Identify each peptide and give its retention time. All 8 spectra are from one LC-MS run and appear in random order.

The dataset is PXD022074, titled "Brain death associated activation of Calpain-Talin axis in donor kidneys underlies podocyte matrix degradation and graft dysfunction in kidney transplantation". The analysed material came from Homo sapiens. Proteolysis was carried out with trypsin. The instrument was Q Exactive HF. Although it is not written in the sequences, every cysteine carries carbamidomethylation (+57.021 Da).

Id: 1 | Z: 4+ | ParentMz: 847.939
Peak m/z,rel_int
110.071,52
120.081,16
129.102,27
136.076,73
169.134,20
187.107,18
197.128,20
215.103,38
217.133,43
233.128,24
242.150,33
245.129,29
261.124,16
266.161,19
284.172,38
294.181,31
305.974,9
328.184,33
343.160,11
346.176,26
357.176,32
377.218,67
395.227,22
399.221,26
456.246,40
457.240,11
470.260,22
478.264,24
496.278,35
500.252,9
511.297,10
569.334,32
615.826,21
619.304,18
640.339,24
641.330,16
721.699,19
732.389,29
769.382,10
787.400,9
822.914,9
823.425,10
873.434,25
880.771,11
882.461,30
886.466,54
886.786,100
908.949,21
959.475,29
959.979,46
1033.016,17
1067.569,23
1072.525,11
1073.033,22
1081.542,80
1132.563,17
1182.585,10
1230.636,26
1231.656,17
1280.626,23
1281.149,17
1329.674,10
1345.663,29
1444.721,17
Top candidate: VDIAGIYPPVTTPFTATAEVDYGKLEENLHK, probability 0.99
Fragment ions: 284.172 y2, 511.297 y4, 640.339 y5, 769.382 y6, 882.461 y7, 1067.569 y9, 1230.636 y10, 615.826 y10 2+, 1345.663 y11, 1444.721 y12, 787.400 y13 2+, 822.914 y14 2+, 873.434 y15 2+, 908.949 y16 2+, 959.475 y17 2+, 1033.016 y18 2+, 1081.542 y19 2+, 1182.585 y21 2+, 1280.626 y23 2+, 886.466 y24 3+, 215.103 b2, 328.184 b3, 399.221 b4, 456.246 b5, 569.334 b6, 732.389 b7, 129.102 y1-H2O, 266.161 y2-H2O, 1072.525 y19-H2O 2+, 1073.033 y19-NH3 2+, 187.107 a2, 169.134 int(PV-CO), 197.128 int(PV), 217.133 int(PF-CO), 233.128 int(YP-CO), 242.150 int(IAG), 245.129 int(PF), 261.124 int(YP), 294.181 int(PPV), 346.176 int(TPF), 357.176 int(ENL), 395.227 int(PPVT), 457.240 int(YPPV), 496.278 int(PPVTT), 110.071 immonium H, 120.081 immonium F, 136.076 immonium Y, 959.979 y17 2+ M+1
RT: 67.0 min

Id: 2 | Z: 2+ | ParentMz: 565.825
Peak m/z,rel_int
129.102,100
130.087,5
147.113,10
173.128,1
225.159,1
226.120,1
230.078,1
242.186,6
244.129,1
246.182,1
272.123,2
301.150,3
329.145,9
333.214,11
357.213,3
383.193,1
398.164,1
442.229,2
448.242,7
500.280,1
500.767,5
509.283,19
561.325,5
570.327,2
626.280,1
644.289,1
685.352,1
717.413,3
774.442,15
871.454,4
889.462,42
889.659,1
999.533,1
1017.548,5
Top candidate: IKDGGVIDSVK, probability 0.99
Fragment ions: 147.113 y1, 246.182 y2, 333.214 y3, 448.242 y4, 561.325 y5, 717.413 y7, 774.442 y8, 889.462 y9, 1017.548 y10, 509.283 y10 2+, 242.186 b2, 357.213 b3, 570.327 b6, 129.102 y1-H2O, 130.087 y1-NH3, 871.454 y9-H2O, 999.533 y10-H2O, 500.280 y10-H2O 2+, 500.767 y10-NH3 2+, 225.159 b2-NH3, 230.078 int(DGG), 244.129 int(KD), 301.150 int(KDG), 329.145 int(DGGV)
RT: 30.4 min

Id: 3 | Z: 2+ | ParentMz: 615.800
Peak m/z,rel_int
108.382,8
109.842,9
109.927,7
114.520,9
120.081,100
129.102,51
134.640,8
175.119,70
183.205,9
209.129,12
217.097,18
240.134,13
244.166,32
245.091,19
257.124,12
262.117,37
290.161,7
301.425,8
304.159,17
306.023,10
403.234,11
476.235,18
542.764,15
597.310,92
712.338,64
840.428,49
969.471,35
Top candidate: FNEKDGHVER, probability 0.99
Fragment ions: 175.119 y1, 304.159 y2, 403.234 y3, 597.310 y5, 712.338 y6, 840.428 y7, 969.471 y8, 262.117 b2, 476.235 y8-H2O 2+, 245.091 b2-NH3, 120.081 immonium F
RT: 21.6 min

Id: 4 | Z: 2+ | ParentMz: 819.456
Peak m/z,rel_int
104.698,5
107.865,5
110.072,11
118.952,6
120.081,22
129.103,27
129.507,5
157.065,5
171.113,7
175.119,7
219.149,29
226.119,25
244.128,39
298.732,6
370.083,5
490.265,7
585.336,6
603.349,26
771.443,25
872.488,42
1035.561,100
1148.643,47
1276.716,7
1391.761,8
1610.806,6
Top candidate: FVDKLYTGLIQGQR, probability 0.99
Fragment ions: 175.119 y1, 771.443 y7, 872.488 y8, 1035.561 y9, 1148.643 y10, 1276.716 y11, 1391.761 y12, 490.265 b4, 603.349 b5, 585.336 b5-H2O, 219.149 a2, 171.113 int(GL), 244.128 int(DK), 120.081 immonium F
RT: 50.0 min

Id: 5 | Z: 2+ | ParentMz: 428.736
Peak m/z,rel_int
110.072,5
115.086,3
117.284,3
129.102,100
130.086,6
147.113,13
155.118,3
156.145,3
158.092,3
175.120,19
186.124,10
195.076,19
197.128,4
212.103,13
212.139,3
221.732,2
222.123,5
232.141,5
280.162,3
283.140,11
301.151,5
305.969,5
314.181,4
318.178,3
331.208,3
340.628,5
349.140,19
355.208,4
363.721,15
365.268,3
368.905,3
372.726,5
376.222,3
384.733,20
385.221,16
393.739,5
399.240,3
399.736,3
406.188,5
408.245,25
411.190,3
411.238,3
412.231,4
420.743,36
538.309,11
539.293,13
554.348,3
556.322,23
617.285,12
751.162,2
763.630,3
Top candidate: DGKQPVGR, probability 0.90
Fragment ions: 175.120 y1, 232.141 y2, 331.208 y3, 556.322 y5, 301.151 b3, 158.092 y1-NH3, 314.181 y3-NH3, 411.238 y4-NH3, 539.293 y5-NH3, 283.140 b3-H2O
RT: 18.3 min

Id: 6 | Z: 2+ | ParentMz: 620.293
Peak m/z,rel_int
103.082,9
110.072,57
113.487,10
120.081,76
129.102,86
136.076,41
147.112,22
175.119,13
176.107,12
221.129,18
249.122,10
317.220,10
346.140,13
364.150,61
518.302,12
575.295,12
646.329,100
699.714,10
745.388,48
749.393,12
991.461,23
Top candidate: FTDMVATANNR, probability 0.99
Fragment ions: 175.119 y1, 575.295 y5, 646.329 y6, 745.388 y7, 991.461 y9, 249.122 b2, 364.150 b3, 346.140 b3-H2O, 221.129 a2, 120.081 immonium F
RT: 35.5 min

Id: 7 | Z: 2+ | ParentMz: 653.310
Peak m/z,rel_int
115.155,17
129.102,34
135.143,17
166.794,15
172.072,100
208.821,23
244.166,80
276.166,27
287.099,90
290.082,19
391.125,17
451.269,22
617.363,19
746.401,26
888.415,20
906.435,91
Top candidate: NGDICETSGKPK, probability 0.99
Fragment ions: 244.166 y2, 617.363 y6, 746.401 y7, 906.435 y8, 172.072 b2, 287.099 b3, 129.102 y1-H2O, 290.082 int(CE), 391.125 int(CET)
RT: 21.1 min

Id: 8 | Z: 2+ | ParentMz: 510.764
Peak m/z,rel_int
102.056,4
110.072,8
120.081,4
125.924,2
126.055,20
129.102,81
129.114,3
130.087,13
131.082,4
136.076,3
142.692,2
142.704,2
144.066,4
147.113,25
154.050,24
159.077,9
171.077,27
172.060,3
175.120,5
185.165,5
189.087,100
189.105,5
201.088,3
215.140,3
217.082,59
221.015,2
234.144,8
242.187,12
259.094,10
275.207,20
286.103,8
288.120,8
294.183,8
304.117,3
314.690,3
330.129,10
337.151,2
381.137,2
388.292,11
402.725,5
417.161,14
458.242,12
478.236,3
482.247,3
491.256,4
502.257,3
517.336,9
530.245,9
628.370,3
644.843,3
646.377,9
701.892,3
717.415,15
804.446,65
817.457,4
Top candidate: SESAEELKK, probability 0.99
Fragment ions: 147.113 y1, 275.207 y2, 388.292 y3, 517.336 y4, 646.377 y5, 717.415 y6, 804.446 y7, 402.725 y7 2+, 217.082 b2, 304.117 b3, 129.102 y1-H2O, 130.087 y1-NH3, 628.370 y5-H2O, 314.690 y5-H2O 2+, 458.242 y8-H2O 2+, 286.103 b3-H2O, 189.087 a2, 131.082 int(SA-CO), 159.077 int(SA), 201.088 int(AE), 242.187 int(LK), 259.094 int(EE), 288.120 int(ESA), 330.129 int(AEE), 417.161 int(ESAE), 102.056 immonium E
RT: 21.1 min